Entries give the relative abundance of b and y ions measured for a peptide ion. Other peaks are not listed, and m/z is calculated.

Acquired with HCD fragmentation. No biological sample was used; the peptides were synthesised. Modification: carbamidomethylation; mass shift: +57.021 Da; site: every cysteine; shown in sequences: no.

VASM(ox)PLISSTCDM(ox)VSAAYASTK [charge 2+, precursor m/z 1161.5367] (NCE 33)
147.113	26	y1
248.160	41	y2
258.145	54	b3
335.193	94	y3
405.180	38	b4
406.230	52	y4
569.293	71	y5
640.330	76	y6
711.367	33	y7
798.399	100	y8

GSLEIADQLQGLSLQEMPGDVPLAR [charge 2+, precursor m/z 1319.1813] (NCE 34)
175.119	56	y1
246.156	15	y2
258.145	28	b3
387.187	34	b4
456.293	53	y4
555.361	100	y5
814.394	20	b8
824.462	84	y8
955.503	25	y9
1084.546	23	y10
1212.604	27	y11
1325.688	17	y12
1412.720	43	y13
1582.826	46	y15
1710.884	16	y16

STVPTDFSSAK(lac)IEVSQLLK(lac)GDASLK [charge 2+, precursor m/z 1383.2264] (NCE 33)
147.113	19	y1
189.087	13	b2
260.197	12	y2
347.229	23	y3
418.266	35	y4
533.293	12	y5
590.314	93	y6
790.430	83	y7
903.515	54	y8
1016.599	33	y9
1144.657	19	y10
1231.689	100	y11
1239.652	8	y22++
1330.758	40	y12
1459.800	88	y13
1572.884	73	y14
1773.000	34	y15
1844.037	11	y16
1931.070	13	y17

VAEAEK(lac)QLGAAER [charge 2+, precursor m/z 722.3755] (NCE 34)
171.113	14	b2
175.119	100	y1
300.155	11	b3
304.162	4	y2
371.193	4	b4
375.199	3	y3
503.257	21	y5
616.341	12	y6
635.320	6	b12++
700.351	3	b6
744.400	12	y7
944.516	8	y8
1073.559	5	y9
1144.596	5	y10
1269.632	8	b12
1273.638	4	y11

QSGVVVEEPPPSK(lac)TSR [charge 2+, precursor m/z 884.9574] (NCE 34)
175.119	11	y1
216.098	8	b2
273.119	9	b3
363.199	2	y3
372.188	11	b4
471.256	13	b5
747.400	3	y6
844.452	11	y7
925.463	3	b9
941.505	100	y8
1070.548	16	y9
1199.590	24	y10
1298.659	26	y11
1397.727	17	y12

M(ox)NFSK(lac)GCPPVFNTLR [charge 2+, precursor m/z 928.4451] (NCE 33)
175.119	17	y1
262.086	34	b2
288.203	5	y2
389.251	3	y3
409.154	30	b3
472.272	4	y8++
496.186	5	b4
503.294	10	y4
650.362	13	y5
846.483	12	y7
943.536	100	y8
1160.588	19	y10

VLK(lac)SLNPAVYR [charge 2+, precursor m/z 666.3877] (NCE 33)
175.119	10	y1
213.160	9	b2
303.174	1	y5++
338.182	10	y2
413.276	17	b3
437.251	3	y3
500.308	2	b4
508.288	2	y4
560.311	7	y9++
605.341	48	y5
616.854	1	y10++
719.383	31	y6
832.468	30	y7
919.500	100	y8
1119.616	55	y9
1232.700	3	y10

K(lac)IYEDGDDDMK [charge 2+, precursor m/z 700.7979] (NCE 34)
147.113	12	y1
278.153	23	y2
314.207	24	b2
393.180	11	y3
477.271	7	b3
508.207	14	y4
606.313	1	b4
623.234	3	y5
680.256	24	y6
795.283	23	y7
893.389	1	b7
924.325	19	y8
1087.388	100	y9
1200.473	15	y10

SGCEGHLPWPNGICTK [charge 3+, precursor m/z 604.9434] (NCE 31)
145.061	15	b2
147.113	34	y1
248.160	7	y2
305.091	12	b3
314.611	5	b6++
346.673	1	y6++
395.200	61	y7++
408.191	29	y3
419.679	3	b8++
434.134	3	b4
512.719	5	b9++
521.275	7	y4
536.766	2	y9++
578.297	33	y5
593.308	18	y10++
628.214	19	b6
661.837	2	y11++
690.348	1	y12++
692.340	35	y6
703.320	9	b13++
741.298	36	b7
754.869	4	y13++
789.392	100	y7
838.351	13	b8
975.472	2	y8
1024.431	13	b9
1072.524	9	y9
1185.609	1	y10

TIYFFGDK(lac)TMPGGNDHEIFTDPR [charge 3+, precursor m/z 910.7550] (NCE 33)
175.119	14	y1
215.139	17	b2
272.172	100	y2
378.202	10	b3
727.837	4	y13++
793.357	2	y14++
877.441	2	y7
1014.500	3	y8
1029.963	2	y18++
1044.504	2	b8
1357.613	3	y12
1454.666	10	y13

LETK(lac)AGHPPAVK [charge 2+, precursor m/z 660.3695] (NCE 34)
147.113	27	y1
243.134	24	b2
246.181	10	y2
317.218	3	y3
344.182	4	b3
414.271	13	y4
488.782	4	y9++
511.324	100	y5
539.306	16	y10++
603.828	5	y11++
648.383	4	y6
705.404	19	y7
776.441	31	y8
809.415	14	b7
976.557	12	y9
1074.558	6	b10
1077.605	17	y10
1173.626	6	b11

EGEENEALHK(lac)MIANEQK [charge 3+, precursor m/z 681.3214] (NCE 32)
138.089	4	y2++
147.113	50	y1
187.071	24	b2
275.171	13	y2
316.114	1	b3
518.257	3	y4
559.199	1	b5
585.800	32	y9++
589.294	100	y5
642.342	23	y10++
677.861	19	y11++
702.378	27	y6
742.382	8	y12++
759.279	3	b7
799.404	20	y13++
833.419	6	y7
863.925	10	y14++
928.446	15	y15++
956.957	12	y16++
1033.535	4	y8
1170.594	13	y9
1283.678	1	y10
1638.743	4	b14